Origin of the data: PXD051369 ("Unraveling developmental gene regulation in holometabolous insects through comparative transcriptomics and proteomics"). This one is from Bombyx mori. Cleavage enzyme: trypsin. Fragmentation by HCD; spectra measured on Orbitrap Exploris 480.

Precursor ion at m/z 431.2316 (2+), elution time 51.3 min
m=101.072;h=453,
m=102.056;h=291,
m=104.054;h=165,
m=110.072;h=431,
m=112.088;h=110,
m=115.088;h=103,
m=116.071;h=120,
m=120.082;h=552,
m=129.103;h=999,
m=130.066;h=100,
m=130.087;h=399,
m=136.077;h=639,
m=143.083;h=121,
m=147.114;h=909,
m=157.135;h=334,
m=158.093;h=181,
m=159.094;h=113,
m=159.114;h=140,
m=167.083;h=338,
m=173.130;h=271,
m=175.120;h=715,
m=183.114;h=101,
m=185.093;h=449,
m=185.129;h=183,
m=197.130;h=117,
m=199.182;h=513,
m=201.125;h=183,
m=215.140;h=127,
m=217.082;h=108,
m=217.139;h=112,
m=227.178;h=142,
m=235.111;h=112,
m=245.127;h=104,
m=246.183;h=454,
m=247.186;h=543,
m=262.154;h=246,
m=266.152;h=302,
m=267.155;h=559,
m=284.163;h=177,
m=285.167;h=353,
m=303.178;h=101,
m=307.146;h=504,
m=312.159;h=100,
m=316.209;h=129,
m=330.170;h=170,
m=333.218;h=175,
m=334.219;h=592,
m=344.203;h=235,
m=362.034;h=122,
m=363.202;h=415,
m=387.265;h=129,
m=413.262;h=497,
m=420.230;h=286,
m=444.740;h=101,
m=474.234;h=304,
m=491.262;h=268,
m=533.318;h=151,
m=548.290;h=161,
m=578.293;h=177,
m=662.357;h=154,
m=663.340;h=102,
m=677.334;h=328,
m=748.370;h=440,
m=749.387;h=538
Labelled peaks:
- 175.120: y1 +R
- 548.290: y4 +LME
- 677.334: y5 +E
- 748.370: y6 +A
- 185.129: b2 +IA
- 158.093: y1-17
- 157.135: a2
- 102.056: Imm-E
- 104.054: Imm-M
- 112.088: Imm-R-17
Leading candidate: IAELMER
Chance of being right: 0.45
Could also be: IAEELMR - 0.45
Observed mass: 860.449 Da